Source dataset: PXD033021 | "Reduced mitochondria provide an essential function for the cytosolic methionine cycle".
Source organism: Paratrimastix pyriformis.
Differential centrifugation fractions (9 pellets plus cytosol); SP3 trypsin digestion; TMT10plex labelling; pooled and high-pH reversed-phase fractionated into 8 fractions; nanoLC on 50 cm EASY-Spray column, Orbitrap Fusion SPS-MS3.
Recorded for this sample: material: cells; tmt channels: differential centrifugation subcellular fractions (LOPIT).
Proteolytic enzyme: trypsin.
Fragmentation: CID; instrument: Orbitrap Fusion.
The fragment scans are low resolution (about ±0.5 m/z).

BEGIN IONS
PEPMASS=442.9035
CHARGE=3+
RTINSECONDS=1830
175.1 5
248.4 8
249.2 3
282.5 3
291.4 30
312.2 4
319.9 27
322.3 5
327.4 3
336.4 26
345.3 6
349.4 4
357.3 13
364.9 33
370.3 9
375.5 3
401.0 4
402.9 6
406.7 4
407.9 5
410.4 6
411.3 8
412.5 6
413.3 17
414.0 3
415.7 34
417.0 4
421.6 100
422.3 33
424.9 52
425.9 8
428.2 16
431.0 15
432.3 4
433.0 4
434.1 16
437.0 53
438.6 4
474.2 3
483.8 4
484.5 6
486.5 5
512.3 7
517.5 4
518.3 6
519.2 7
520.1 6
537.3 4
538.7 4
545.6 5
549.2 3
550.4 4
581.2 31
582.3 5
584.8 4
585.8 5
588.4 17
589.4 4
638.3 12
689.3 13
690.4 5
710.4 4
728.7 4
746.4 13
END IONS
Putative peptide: (tmt)-TDAATGPATHR (99%)
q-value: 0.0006
Protein's organism: Paratrimastix pyriformis
Fragment assignments: 175.1 y1, 291.4 y5²⁺, 312.2 y2, 319.9 y6²⁺, 336.4 b5-H2O²⁺, 364.9 b6-H2O²⁺, 370.3 y7²⁺, 413.3 y3, 422.3 b7²⁺, 428.2 b2-H2O, 437.0 parent-H2O³⁺, 581.2 y5, 582.3 y5 M+1, 588.4 b4, 589.4 b4 M+1, 638.3 y6, 689.3 b5, 690.4 b5 M+1, 746.4 b6